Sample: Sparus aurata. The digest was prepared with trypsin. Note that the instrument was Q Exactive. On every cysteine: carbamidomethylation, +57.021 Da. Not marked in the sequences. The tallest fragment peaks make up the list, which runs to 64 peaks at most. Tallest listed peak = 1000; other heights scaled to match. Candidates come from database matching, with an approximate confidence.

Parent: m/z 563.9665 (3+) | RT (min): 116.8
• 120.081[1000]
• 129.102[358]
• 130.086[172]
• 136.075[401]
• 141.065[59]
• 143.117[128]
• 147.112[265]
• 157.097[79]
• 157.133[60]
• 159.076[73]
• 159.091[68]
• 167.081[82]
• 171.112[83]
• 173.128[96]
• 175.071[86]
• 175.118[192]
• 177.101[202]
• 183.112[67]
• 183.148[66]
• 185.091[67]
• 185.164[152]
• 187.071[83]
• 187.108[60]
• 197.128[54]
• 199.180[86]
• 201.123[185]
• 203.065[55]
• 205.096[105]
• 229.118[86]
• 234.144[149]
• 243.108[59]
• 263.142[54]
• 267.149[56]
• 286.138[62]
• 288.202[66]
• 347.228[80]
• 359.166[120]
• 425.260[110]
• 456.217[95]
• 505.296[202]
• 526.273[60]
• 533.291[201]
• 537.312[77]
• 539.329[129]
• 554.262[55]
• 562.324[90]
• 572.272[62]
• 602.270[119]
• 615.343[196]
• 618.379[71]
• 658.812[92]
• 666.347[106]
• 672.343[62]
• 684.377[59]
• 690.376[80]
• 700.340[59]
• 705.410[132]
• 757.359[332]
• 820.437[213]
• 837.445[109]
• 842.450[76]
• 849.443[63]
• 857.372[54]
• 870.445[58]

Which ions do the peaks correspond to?
y(1) = 147.112; y(2) = 234.144; y(3) = 347.228; y(5) = 505.296; y(6) = 618.379; y(7) = 705.410; y(8) = 820.437; b(2) = 203.065; b(3) = 359.166; b(4) = 456.217; b(6) = 700.340; b(7) = 757.359; b(8) = 870.445; y(1)-H2O = 129.102; y(1)-NH3 = 130.086; y(4)-NH3^2+ = 201.123; a(2) = 175.071; a(6) = 672.343; a(8) = 842.450; SA-H2O internal = 141.065; GL-CO internal = 143.117; SA internal = 159.076; GL internal = 171.112; FG-CO internal = 177.101; FG internal = 205.096; LD internal = 229.118; GLD internal = 286.138; immonium F = 120.081

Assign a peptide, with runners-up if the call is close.
1) DSRPPFGLDSLSALSK [0.99]

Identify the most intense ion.
That peak, m/z 120.081, is immonium F: the immonium ion of phenylalanine.

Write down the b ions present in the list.
b2, b3, b4, b6, b7 and b8.

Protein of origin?
Lysine-specific demethylase (KDM3B, A0A671VC46), residues 1271 to 1286.